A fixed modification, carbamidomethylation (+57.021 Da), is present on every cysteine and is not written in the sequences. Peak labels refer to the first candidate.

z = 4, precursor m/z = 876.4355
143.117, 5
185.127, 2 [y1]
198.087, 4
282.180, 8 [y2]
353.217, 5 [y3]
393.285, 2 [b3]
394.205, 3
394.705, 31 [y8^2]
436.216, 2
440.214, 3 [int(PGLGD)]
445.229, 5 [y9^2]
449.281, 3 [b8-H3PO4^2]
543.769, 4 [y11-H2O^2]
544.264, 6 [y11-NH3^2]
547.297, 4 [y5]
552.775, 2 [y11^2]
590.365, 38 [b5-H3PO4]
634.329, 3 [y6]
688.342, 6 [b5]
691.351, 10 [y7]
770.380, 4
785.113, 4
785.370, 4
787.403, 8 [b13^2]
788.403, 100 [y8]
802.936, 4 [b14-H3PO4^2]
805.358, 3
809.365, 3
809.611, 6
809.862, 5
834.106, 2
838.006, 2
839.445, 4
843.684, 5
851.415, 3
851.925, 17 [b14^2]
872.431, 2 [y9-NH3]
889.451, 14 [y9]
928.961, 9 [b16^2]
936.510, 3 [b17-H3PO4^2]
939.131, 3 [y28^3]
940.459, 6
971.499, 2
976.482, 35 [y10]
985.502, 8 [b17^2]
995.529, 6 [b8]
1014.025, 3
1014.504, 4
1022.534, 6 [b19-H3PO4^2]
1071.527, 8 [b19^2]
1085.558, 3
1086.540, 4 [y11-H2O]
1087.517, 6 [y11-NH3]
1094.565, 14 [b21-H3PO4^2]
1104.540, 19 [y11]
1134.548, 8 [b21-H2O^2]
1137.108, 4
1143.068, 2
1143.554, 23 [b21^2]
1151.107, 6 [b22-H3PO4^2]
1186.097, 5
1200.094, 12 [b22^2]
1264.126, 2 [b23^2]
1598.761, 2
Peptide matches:
1) LLR(+10.01)QS(+79.97)PPLPGR(+10.01)EEEPGLGDSGIQSTPGSGHAPR(+10.01)	confident, 99%
Modifications: a heavy SILAC label on R3, phosphorylation on S5, a heavy SILAC label on R11 and a heavy SILAC label on R33
Molecular formula: C126[13C]18H235N34[15N]12O52P
Monoisotopic mass: 3501.7144 Da
Precursor error: -0.4 ppm
Share of listed intensity explained: 83%
Cleavages seen: 19 of 32
Observed mass: 3501.713 Da
Stretches of unproven order: L1-R3, Q4-S5, P6-L8, P9-E13, P15-G16, G18-D19, S20-G21, G29-H30

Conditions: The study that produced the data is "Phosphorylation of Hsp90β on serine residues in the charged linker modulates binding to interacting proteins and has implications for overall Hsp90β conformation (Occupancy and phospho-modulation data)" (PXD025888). This sample is of Homo sapiens origin. What were the spectra measured on? Orbitrap Fusion.